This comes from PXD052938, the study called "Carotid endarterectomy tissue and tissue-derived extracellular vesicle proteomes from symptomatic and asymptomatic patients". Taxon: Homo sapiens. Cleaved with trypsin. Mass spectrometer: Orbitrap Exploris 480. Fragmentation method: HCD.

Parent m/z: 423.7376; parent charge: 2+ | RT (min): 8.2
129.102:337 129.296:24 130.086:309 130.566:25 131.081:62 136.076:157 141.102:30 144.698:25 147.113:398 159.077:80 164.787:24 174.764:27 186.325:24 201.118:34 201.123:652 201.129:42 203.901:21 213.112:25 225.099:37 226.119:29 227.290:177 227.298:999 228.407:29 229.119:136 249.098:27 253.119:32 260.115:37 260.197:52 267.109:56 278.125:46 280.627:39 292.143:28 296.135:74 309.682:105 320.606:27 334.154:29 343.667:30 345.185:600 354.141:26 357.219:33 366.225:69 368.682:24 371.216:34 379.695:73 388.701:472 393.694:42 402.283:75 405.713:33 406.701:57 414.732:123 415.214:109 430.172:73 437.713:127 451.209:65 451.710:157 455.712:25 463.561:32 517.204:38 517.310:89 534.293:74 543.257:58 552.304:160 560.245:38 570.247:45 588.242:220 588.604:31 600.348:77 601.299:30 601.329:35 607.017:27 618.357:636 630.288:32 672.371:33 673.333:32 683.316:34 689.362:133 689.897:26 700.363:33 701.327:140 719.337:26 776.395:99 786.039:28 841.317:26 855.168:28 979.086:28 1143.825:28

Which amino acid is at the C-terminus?
Lysine, written K.

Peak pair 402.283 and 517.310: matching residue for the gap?
gap=115.027; residue=aspartate (D); residue mass=115.027

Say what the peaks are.
147.11 (y(1)), 402.28 (y(3)), 517.31 (y(4)), 618.36 (y(5)), 309.68 (y(5)++), 366.23 (y(6)++), 229.12 (b(2)), 601.30 (b(5)), 700.36 (b(6)), 129.10 (y(1)-H2O), 130.09 (y(1)-NH3), 600.35 (y(5)-H2O), 601.33 (y(5)-NH3), 357.22 (y(6)-H2O++), 292.14 (b(5)-H2O++), 201.12 (a(2)), 672.37 (a(6)), 414.73 (precursor-H2O++)

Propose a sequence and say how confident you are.
DLTDRVK
How sure: confident, 99%

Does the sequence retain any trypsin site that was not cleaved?
missed=1; after R5.

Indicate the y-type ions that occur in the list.
y1, y3, y4, y5 and y6.

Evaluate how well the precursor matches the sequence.
A theoretical m/z of 423.7376 puts the error at 0.0 ppm.